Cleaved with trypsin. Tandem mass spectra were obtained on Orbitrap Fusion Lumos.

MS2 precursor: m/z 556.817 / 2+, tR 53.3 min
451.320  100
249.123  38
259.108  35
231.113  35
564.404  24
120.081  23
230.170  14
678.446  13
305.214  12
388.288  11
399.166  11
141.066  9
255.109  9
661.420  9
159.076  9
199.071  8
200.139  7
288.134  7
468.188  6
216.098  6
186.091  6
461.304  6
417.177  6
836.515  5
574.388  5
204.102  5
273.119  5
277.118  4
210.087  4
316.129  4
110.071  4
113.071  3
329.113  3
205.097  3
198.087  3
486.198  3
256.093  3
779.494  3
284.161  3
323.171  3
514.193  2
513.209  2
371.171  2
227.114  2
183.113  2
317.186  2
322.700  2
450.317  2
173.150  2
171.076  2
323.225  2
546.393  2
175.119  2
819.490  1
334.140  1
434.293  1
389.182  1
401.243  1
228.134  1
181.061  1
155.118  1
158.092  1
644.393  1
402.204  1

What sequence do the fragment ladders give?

The neutral mass of the precursor (m/z 556.817, 2+) is 1111.619 Da.

Start at 19.018 (water plus a proton) and follow the y series from the C-terminus:
y1 451.320: +432.302 = K(+304.21)
y2 564.404: +113.084 = L/I
y3 678.446: +114.042 = N
y4 779.494: +101.048 = T
y5 836.515: +57.021 = G
From the end of the y ladder to the whole peptide (MH+): 276.11 = a mass that would fit E + F

b ladder from the N-terminus, baseline proton = 1.007:
b2 277.118: +276.111 = a mass that would fit E + F
b3 334.140: +57.022 = G

What the steps support is [gap 276.111]GTNLK(+304.21); they leave the rest open. I and L are not distinguished.

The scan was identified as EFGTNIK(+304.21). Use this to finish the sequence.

- EF: calculated 276.111, observed 276.111
Whole peptide: calculated 1111.620 Da, measured 1111.619.

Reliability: firm, 98%
Peak labels: 451.32 y1 | 564.40 y2 | 678.45 y3 | 779.49 y4 | 836.52 y5 | 277.12 b2 | 334.14 b3 | 434.29 y1-NH3 | 546.39 y2-H2O | 661.42 y3-NH3 | 819.49 y5-NH3 | 259.11 b2-H2O | 316.13 b3-H2O | 417.18 b4-H2O | 249.12 a2 | 141.07 internal GT-H2O | 159.08 internal GT | 198.09 internal TN-H2O | 200.14 internal NI-CO | 205.10 internal FG | 216.10 internal TN | 228.13 internal NI | 255.11 internal GTN-H2O | 273.12 internal GTN | 120.08 immonium F | 305.21 intact tag